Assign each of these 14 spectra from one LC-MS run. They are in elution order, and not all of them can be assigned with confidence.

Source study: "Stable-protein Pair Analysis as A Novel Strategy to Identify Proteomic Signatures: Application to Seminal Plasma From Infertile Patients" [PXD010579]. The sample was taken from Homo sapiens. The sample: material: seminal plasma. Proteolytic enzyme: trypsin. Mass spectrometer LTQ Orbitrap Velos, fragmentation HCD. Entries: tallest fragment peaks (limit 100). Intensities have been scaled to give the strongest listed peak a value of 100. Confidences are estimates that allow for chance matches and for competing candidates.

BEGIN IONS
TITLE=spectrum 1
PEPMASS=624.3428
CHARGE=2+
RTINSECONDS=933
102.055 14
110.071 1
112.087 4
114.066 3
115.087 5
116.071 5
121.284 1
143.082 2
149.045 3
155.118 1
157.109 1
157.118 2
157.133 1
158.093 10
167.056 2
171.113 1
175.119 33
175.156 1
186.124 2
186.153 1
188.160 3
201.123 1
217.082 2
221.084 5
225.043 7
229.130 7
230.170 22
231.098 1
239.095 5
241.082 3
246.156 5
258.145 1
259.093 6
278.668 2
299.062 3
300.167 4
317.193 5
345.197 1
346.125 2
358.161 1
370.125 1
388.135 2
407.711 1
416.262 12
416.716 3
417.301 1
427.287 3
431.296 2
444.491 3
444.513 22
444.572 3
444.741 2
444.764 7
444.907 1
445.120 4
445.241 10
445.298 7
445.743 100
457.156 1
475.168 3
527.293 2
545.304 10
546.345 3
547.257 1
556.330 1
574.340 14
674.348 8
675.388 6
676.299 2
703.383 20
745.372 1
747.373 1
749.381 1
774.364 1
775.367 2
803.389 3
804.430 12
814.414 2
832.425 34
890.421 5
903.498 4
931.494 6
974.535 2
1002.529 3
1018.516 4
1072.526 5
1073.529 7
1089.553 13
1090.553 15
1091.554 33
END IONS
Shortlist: {"K[TMT6plex]SEEEVAAR": 0.50, "[TMT6plex]-KSEEEVAAR": 0.45}
Localization is not certain.
Precursor neutral mass: 1246.671 Da
Fragment assignments (best match):
175.119	y1
246.156	y2
317.193	y3
416.262	y4
545.304	y5
674.348	y6
803.389	y7
890.421	y8
445.298	b2
574.340	b3
703.383	b4
832.425	b5
416.716	b5++
931.494	b6
1002.529	b7
157.109	y1-H2O
158.093	y1-NH3
229.130	y2-NH3
300.167	y3-NH3
527.293	y5-H2O
427.287	b2-H2O
556.330	b3-H2O
814.414	b5-H2O
407.711	b5-H2O++
417.301	a2
546.345	a3
675.388	a4
804.430	a5
903.498	a6
974.535	a7
346.125	internal SEE
358.161	internal EEV
370.125	internal EEE-H2O
388.135	internal EEE
475.168	internal SEEE
102.055	immonium E
112.087	immonium R-NH3
230.170	tag ion

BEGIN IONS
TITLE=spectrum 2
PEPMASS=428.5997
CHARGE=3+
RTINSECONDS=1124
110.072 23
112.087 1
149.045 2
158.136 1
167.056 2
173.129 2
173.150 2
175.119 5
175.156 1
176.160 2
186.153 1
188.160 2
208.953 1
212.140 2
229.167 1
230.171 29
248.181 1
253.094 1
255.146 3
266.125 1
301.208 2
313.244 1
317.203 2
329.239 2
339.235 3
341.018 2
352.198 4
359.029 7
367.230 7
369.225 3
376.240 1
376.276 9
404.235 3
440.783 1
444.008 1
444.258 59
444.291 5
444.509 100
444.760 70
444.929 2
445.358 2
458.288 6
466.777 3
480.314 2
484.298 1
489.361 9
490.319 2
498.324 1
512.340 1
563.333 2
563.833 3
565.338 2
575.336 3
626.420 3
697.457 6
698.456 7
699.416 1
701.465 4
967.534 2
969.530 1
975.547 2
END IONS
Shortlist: {"[TMT6plex]-SSPGK[TMT6plex]PPR": 0.55, "other": 0.45}
Precursor neutral mass: 1282.777 Da
Fragment assignments:
175.119	y1
369.225	y3
440.783	y6++
484.298	y7++
317.203	b1
404.235	b2
458.288	b5++
255.146	y2-NH3
352.198	y3-NH3
376.240	a2
112.087	immonium R-NH3
230.171	tag ion

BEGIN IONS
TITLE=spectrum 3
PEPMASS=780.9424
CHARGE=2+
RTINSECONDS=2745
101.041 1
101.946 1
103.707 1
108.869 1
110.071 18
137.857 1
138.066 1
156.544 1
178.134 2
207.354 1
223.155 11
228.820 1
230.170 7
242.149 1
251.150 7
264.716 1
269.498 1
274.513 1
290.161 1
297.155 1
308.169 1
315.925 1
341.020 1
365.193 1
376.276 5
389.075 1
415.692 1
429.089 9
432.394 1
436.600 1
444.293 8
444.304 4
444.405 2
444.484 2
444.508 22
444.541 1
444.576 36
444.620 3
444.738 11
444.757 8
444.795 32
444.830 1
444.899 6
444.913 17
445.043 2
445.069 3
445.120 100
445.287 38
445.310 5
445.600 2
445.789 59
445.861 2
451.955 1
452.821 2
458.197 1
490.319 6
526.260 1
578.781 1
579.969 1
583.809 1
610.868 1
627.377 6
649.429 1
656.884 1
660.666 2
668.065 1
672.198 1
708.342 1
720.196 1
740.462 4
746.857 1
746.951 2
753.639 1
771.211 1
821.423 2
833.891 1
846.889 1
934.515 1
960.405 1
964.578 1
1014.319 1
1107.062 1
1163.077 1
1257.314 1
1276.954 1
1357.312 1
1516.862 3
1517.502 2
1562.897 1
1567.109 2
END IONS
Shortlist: {"HLGGSQQLLHNK[TMT6plex]": 0.90}
Calculated monoisotopic mass: 1559.8735 Da
Backbone bonds with an ion: 8 of 11
Precursor neutral mass: 1559.870 Da
Fragment assignments:
376.276	y1
490.319	y2
627.377	y3
740.462	y4
251.150	b2
308.169	b3
365.193	b4
708.342	b7
821.423	b8
934.515	b9
964.578	y6-NH3
290.161	b3-H2O
223.155	a2
110.071	immonium H
230.170	tag ion

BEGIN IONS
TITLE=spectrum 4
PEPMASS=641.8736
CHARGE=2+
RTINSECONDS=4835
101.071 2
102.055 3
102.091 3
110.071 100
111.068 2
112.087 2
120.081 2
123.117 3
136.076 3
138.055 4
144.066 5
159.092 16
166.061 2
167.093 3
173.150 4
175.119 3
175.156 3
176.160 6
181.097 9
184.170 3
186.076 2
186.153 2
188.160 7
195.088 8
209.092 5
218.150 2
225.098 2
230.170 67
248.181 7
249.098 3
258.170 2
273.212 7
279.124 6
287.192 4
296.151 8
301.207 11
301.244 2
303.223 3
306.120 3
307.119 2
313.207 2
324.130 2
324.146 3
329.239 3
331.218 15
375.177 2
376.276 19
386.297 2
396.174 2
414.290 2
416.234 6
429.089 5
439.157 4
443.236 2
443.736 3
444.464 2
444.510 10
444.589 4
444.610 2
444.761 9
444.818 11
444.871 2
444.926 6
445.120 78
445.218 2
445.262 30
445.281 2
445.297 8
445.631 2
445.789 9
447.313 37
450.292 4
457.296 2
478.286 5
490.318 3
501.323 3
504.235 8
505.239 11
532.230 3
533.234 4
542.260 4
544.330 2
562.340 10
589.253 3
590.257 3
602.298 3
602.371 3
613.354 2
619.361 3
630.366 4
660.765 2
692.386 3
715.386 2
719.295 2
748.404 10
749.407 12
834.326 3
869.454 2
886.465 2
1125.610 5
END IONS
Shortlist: {"[TMT6plex]-AISEYNK[TMT6plex]": 0.70, "other": 0.30}
Precursor neutral mass: 1281.733 Da
Fragment assignments:
376.276	y1
490.318	y2
869.454	y5
301.207	b1
414.290	b2
501.323	b3
630.366	b4
273.212	a1
386.297	a2
602.371	a4
102.055	immonium E
136.076	immonium Y
230.170	tag ion

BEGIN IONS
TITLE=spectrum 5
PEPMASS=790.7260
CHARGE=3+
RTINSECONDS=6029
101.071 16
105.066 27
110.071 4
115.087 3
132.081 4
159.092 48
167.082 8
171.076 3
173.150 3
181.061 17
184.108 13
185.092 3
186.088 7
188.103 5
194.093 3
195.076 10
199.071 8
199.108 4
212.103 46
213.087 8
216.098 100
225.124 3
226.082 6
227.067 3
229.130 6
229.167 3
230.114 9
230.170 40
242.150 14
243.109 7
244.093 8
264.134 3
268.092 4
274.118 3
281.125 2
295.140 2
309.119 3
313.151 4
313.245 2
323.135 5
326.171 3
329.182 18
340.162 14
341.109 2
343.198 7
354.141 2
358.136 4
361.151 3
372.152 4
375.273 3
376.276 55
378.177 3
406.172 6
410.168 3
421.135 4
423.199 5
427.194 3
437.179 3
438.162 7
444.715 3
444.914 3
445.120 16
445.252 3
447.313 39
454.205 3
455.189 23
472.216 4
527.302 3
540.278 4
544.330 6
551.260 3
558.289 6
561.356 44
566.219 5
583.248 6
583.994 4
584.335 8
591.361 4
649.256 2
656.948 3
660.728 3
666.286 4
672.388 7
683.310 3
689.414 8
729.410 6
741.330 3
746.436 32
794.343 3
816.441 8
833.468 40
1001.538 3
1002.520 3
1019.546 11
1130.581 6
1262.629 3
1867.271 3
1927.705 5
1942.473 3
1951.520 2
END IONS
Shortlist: {"SQIQTPNPNQDQWSGQNAK[TMT6plex]": 0.99}
Calculated monoisotopic mass: 2369.1563 Da
Backbone bonds with an ion: 11 of 18
Precursor neutral mass: 2369.156 Da
Fragment assignments:
376.276	y1
447.313	y2
561.356	y3
689.414	y4
746.436	y5
833.468	y6
1019.546	y7
1262.629	y9
216.098	b2
329.182	b3
558.289	b5
544.330	y3-NH3
672.388	y4-NH3
729.410	y5-NH3
816.441	y6-NH3
1001.538	y7-H2O
1002.520	y7-NH3
1130.581	y8-NH3
199.071	b2-NH3
540.278	b5-H2O
188.103	a2
184.108	internal PN-CO
186.088	internal GQ
199.108	internal TP
212.103	internal PN
230.114	internal QT
242.150	internal QI
243.109	internal NQ
244.093	internal QD
274.118	internal WS
295.140	internal TPN-H2O
313.151	internal TPN
340.162	internal PNQ
343.198	internal IQT
358.136	internal NQD
372.152	internal QDQ
423.199	internal PNPN
454.205	internal NPNQ
455.189	internal PNQD
551.260	internal PNPNQ
583.248	internal PNQDQ
666.286	internal PNPNQD
101.071	immonium Q
159.092	immonium W
230.170	tag ion

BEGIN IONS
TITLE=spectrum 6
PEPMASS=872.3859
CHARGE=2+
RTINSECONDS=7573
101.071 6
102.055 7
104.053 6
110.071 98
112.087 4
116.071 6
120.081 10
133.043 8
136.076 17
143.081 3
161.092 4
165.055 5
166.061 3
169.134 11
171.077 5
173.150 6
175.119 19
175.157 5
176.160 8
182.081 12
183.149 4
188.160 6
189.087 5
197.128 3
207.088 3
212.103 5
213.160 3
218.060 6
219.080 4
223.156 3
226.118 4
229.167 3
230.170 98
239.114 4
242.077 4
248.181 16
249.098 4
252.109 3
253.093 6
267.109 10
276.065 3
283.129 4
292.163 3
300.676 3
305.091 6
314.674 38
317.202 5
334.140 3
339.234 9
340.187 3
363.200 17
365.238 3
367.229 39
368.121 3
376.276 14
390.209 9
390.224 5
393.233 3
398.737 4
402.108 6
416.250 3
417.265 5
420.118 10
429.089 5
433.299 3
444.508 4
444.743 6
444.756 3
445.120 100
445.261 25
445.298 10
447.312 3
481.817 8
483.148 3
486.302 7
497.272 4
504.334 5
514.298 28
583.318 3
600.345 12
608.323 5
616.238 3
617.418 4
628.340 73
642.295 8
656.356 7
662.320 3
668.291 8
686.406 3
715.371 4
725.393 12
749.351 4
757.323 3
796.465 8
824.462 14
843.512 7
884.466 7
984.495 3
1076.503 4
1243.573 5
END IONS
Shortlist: {"[TMT6plex]-HFNPVC[Carbamidomethyl]GSDMSTY": 0.99}
Calculated monoisotopic mass: 1742.7595 Da
Backbone bonds with an ion: 9 of 12
Precursor neutral mass: 1742.757 Da
Cleavage: one end was not made by the enzyme
Fragment assignments:
182.081	y1
283.129	y2
367.229	b1
514.298	b2
628.340	b3
725.393	b4
824.462	b5
984.495	b6
1243.573	b9
339.234	a1
486.302	a2
600.345	a3
796.465	a5
305.091	internal C[Carbamidomethyl]GS
420.118	internal C[Carbamidomethyl]GSD
616.238	internal PVC[Carbamidomethyl]GSD
104.053	immonium M
110.071	immonium H
120.081	immonium F
133.043	immonium C(cam)
136.076	immonium Y
230.170	tag ion

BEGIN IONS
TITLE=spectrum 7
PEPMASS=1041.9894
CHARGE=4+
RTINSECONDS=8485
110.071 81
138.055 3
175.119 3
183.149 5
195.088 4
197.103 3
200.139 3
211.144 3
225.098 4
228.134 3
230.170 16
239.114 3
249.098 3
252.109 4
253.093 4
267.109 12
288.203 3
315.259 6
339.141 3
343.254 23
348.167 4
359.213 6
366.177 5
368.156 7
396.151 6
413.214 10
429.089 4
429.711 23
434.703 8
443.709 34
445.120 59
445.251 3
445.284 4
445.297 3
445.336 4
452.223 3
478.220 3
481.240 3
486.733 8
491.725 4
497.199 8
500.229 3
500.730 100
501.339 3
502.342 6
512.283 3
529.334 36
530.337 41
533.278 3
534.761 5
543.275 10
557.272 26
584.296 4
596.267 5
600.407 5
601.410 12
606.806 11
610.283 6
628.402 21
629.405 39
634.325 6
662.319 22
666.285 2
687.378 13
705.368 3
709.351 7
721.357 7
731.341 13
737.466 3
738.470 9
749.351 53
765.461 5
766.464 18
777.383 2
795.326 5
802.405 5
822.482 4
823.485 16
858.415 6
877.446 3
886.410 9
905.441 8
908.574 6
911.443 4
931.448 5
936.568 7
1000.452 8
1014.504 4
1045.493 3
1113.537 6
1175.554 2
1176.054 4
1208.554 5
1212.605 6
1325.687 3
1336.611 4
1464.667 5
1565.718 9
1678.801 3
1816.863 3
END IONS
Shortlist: {"[TMT6plex]-ESSESHNIVITEHEVAQDDHLTQQYNEDRNPIST": 0.99}
Calculated monoisotopic mass: 4163.9471 Da
Backbone bonds with an ion: 20 of 33
Precursor neutral mass: 4163.928 Da
Cleavage: one end was not made by the enzyme
Fragment assignments:
687.378	y6
802.405	y7
931.448	y8
1045.493	y9
1208.554	y10
1336.611	y11
1464.667	y12
1565.718	y13
1678.801	y14
359.213	b1
533.278	b3
662.319	b4
749.351	b5
886.410	b6
443.709	b6++
1000.452	b7
500.730	b7++
1113.537	b8
557.272	b8++
1212.605	b9
606.806	b9++
1325.687	b10
911.443	b14++
1175.554	b19++
596.267	y10-NH3++
731.341	b5-H2O
434.703	b6-H2O++
491.725	b7-H2O++
634.325	a4
721.357	a5
858.415	a6
183.149	internal PI-CO
197.103	internal SH-CO
200.139	internal NI-CO
211.144	internal PI
225.098	internal SH
228.134	internal NI
239.114	internal EH-CO
249.098	internal EH-H2O
252.109	internal HN
253.093	internal DH
267.109	internal EH
339.141	internal SHN
348.167	internal HEV-H2O
366.177	internal HEV
368.156	internal TEH
396.151	internal EHE
452.223	internal SHNI
481.240	internal ITEH
497.199	internal TEHE
110.071	immonium H
230.170	tag ion
1176.054	b19++ M+1

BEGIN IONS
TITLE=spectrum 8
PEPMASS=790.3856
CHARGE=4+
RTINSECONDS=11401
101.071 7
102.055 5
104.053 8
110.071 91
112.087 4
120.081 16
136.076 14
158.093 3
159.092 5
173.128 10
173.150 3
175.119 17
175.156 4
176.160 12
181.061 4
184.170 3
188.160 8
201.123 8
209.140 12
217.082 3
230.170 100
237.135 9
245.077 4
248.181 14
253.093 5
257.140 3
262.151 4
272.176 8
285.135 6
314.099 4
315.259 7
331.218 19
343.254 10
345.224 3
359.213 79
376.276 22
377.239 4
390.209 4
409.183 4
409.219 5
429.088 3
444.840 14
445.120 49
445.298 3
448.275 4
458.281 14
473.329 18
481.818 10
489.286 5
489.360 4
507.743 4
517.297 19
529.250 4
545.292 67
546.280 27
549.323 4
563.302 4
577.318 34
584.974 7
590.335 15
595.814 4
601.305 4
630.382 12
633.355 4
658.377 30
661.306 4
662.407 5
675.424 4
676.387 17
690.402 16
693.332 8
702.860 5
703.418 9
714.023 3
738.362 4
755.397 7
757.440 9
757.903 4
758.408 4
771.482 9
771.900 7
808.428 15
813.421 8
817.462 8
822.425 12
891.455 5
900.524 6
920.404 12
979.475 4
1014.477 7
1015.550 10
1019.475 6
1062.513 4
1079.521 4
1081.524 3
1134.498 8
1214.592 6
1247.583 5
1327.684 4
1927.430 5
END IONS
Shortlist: {"[TMT6plex]-IDSLLEN[Deamidated]DRQQTHMLDVMQDHFSR": 0.95}
Calculated monoisotopic mass: 3157.5124 Da
Backbone bonds with an ion: 16 of 23
Precursor neutral mass: 3157.513 Da
Fragment assignments:
175.119	y1
262.151	y2
409.219	y3
546.280	y4
661.306	y5
920.404	y7
1019.475	y8
1134.498	y9
1247.583	y10
343.254	b1
458.281	b2
771.482	b5
900.524	b6
1015.550	b7
771.900	b11++
822.425	b12++
714.023	b16+++
158.093	y1-NH3
529.250	y4-NH3
813.421	b12-H2O++
315.259	a1
101.071	immonium Q
102.055	immonium E
104.053	immonium M
110.071	immonium H
112.087	immonium R-NH3
120.081	immonium F
230.170	tag ion

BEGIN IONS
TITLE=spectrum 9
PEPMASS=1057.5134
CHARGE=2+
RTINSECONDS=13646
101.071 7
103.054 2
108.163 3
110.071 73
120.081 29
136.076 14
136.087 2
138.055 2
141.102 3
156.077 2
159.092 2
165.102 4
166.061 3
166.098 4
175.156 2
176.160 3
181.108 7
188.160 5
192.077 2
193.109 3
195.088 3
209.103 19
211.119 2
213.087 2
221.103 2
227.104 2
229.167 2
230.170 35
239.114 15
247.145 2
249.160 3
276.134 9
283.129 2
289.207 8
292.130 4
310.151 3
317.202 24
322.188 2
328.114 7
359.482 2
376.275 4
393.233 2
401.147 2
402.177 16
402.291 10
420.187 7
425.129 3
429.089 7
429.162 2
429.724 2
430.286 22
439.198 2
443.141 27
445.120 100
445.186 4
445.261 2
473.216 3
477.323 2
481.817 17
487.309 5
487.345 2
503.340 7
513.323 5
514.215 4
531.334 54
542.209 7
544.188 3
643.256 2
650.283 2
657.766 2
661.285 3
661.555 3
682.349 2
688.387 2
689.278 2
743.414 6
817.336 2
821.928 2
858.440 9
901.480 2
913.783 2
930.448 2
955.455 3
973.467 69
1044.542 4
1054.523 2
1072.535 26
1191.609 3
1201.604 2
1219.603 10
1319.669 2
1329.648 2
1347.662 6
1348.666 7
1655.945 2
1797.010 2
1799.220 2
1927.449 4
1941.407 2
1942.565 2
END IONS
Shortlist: {"[TMT6plex]-SLTPDDDVFQYLAHTY": 0.99}
Calculated monoisotopic mass: 2113.0207 Da
Backbone bonds with an ion: 11 of 15
Precursor neutral mass: 2113.012 Da
Cleavage: one end was not made by the enzyme
Fragment assignments:
283.129	y2
420.187	y3
317.202	b1
430.286	b2
531.334	b3
743.414	b5
858.440	b6
973.467	b7
1072.535	b8
1219.603	b9
1347.662	b10
402.177	y3-H2O
473.216	y4-H2O
513.323	b3-H2O
955.455	b7-H2O
1054.523	b8-H2O
1201.604	b9-H2O
1329.648	b10-H2O
289.207	a1
402.291	a2
503.340	a3
1044.542	a8
1191.609	a9
1319.669	a10
181.108	internal AH-CO
209.103	internal AH
211.119	internal HT-CO
213.087	internal PD
221.103	internal HT-H2O
239.114	internal HT
247.145	internal VF
276.134	internal FQ
292.130	internal QY
310.151	internal AHT
322.188	internal LAH
328.114	internal PDD
429.162	internal TPDD
439.198	internal FQY
443.141	internal PDDD
542.209	internal PDDDV
689.278	internal PDDDVF
101.071	immonium Q
110.071	immonium H
120.081	immonium F
136.076	immonium Y
230.170	tag ion
1348.666	b10 M+1

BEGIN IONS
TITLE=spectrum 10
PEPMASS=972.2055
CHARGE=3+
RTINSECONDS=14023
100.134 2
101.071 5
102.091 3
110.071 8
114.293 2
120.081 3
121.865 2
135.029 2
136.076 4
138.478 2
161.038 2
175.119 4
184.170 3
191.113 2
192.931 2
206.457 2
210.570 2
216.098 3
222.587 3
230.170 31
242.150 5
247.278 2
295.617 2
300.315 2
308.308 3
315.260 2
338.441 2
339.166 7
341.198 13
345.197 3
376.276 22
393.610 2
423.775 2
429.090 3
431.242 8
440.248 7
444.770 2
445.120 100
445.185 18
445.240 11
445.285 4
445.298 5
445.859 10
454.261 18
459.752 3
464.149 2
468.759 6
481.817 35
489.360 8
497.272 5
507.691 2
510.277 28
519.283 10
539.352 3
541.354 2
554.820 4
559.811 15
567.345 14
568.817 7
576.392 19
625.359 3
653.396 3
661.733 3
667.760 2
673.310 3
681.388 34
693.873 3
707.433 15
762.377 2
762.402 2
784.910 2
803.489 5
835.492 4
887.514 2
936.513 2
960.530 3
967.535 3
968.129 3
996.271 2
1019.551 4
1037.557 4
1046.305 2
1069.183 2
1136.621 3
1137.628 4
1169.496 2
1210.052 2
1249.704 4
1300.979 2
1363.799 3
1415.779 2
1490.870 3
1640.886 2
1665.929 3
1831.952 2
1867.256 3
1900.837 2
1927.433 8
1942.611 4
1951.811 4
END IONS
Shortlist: {"[TMT6plex]-SHINPTGTVLLQLENTMQMSLK[TMT6plex] with an M+1 precursor": 0.99}
Calculated monoisotopic mass: 2912.5869 Da
Backbone bonds with an ion: 13 of 21
Precursor neutral mass: 2913.595 Da (M+1 peak)
Fragment assignments:
376.276	y1
489.360	y2
576.392	y3
707.433	y4
835.492	y5
454.261	b2
567.345	b3
681.388	b4
341.198	b4++
440.248	b6++
936.513	b7
468.759	b7++
1037.557	b8
519.283	b8++
1136.621	b9
568.817	b9++
1249.704	b10
625.359	b10++
431.242	b6-H2O++
459.752	b7-H2O++
1019.551	b8-H2O
510.277	b8-H2O++
559.811	b9-H2O++
539.352	a3
653.396	a4
101.071	immonium Q
110.071	immonium H
230.170	tag ion
1137.628	b9 M+1

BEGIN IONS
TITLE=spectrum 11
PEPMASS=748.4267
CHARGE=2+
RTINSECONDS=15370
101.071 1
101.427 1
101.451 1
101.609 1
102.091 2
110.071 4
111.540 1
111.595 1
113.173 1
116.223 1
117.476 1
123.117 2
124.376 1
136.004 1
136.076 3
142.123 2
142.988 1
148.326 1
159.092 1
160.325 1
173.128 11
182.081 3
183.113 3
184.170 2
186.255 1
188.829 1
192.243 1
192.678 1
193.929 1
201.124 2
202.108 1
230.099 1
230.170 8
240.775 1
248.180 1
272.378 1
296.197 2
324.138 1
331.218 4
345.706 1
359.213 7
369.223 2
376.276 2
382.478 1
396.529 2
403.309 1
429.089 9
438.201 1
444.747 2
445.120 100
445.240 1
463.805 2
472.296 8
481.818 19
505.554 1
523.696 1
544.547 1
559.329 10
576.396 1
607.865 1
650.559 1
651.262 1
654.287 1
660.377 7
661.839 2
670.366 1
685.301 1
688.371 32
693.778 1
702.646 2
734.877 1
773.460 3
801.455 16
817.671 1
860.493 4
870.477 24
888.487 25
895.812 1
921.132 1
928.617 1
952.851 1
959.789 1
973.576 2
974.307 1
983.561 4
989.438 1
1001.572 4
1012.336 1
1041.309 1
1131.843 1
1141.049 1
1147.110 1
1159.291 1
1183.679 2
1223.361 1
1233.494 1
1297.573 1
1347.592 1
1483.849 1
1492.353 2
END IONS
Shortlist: {"[TMT6plex]-ELSELSLLSLY": 0.99}
Calculated monoisotopic mass: 1494.8384 Da
Backbone bonds with an ion: 8 of 10
Precursor neutral mass: 1494.839 Da
Cleavage: one end was not made by the enzyme
Fragment assignments:
182.081	y1
359.213	b1
472.296	b2
559.329	b3
688.371	b4
801.455	b5
888.487	b6
1001.572	b7
670.366	b4-H2O
870.477	b6-H2O
983.561	b7-H2O
1183.679	b9-H2O
331.218	a1
660.377	a4
773.460	a5
860.493	a6
973.576	a7
136.076	immonium Y
230.170	tag ion

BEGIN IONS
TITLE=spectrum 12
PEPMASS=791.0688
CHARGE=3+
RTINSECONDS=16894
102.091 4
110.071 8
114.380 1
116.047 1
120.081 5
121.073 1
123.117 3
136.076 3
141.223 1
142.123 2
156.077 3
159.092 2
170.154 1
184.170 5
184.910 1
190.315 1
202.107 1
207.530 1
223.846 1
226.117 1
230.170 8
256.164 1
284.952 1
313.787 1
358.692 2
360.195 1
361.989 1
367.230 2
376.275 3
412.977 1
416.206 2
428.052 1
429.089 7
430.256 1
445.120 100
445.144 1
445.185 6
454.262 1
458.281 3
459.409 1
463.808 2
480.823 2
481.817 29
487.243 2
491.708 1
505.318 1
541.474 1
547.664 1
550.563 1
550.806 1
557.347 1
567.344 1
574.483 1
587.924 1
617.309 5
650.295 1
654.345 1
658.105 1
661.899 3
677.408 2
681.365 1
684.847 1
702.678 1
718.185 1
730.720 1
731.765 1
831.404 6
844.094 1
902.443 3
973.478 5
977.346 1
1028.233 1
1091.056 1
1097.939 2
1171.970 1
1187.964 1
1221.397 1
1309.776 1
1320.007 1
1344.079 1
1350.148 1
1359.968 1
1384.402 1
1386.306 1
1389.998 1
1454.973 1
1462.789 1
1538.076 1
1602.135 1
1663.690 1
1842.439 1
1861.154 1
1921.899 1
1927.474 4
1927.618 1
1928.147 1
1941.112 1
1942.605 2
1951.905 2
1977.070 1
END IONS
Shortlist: {"[TMT6plex]-DGGSAVDAAIAALLC[Carbamidomethyl]VGLM[Oxidation]NAH": 0.60, "other": 0.40}
Precursor neutral mass: 2370.185 Da
Fragment assignments:
156.077	y1
617.309	b5
831.404	b7
902.443	b8
973.478	b9
110.071	immonium H
230.170	tag ion

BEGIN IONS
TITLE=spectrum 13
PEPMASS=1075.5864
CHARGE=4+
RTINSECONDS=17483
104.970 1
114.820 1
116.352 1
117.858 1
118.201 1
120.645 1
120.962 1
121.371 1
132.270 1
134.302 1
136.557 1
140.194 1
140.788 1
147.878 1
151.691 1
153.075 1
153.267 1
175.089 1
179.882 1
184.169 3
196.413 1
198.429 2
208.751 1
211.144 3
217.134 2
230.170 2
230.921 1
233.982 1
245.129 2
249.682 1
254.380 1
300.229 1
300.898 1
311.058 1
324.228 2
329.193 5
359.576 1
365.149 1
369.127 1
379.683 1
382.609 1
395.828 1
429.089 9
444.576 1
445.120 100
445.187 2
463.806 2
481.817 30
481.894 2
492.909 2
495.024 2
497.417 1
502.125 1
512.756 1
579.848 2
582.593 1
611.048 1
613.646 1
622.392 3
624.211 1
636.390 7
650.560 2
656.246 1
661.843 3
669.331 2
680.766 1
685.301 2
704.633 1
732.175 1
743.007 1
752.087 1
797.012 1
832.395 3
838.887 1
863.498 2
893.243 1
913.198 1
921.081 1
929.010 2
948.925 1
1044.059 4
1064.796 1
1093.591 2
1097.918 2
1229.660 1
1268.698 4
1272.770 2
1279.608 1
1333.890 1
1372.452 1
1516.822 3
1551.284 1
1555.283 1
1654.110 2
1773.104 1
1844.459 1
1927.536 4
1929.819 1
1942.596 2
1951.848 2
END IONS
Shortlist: {"[TMT6plex]-QLESNK[TMT6plex]IPELDMTEVVAPFMANIPLLLYPQDGPR with an M+2 precursor": 0.85, "other": 0.15}
Calculated monoisotopic mass: 4296.2944 Da
Backbone bonds with an ion: 11 of 33
Precursor neutral mass: 4298.316 Da (M+2 peak)
Fragment assignments:
329.193	y3
669.331	y6
832.395	y7
1268.698	y11
579.848	b6++
636.390	b7++
863.498	b11++
929.010	b12++
1044.059	b14++
1093.591	b15++
1927.536	b30++
230.170	tag ion

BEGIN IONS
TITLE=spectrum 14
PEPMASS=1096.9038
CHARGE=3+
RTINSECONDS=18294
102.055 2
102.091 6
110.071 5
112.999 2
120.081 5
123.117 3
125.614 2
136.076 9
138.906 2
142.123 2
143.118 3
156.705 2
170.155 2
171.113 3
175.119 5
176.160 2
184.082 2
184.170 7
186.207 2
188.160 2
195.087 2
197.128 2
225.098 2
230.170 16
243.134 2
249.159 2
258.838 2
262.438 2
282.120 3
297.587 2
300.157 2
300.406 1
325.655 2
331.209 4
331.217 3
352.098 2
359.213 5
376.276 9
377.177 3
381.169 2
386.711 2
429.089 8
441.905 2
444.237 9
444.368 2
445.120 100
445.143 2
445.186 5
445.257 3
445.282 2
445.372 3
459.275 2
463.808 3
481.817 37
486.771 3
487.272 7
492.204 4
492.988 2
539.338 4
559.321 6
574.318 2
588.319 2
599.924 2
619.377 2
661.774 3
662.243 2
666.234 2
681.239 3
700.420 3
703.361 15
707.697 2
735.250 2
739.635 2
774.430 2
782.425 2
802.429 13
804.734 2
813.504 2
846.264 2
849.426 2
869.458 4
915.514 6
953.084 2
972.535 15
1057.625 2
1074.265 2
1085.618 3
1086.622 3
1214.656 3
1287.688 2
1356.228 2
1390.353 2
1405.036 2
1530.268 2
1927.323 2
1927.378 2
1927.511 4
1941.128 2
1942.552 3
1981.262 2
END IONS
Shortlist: {"[TMT6plex]-GTWEVIGIEALTSDYLYYISNEYK[TMT6plex] with an M+3 precursor": 0.90}
Calculated monoisotopic mass: 3284.6899 Da
Backbone bonds with an ion: 11 of 23
Precursor neutral mass: 3287.690 Da (M+3 peak)
Fragment assignments:
376.276	y1
539.338	y2
782.425	y4
869.458	y5
574.318	b3
703.361	b4
802.429	b5
915.514	b6
972.535	b7
1085.618	b8
1214.656	b9
774.430	a5
1057.625	a8
102.055	immonium E
136.076	immonium Y
230.170	tag ion
1086.622	b8 M+1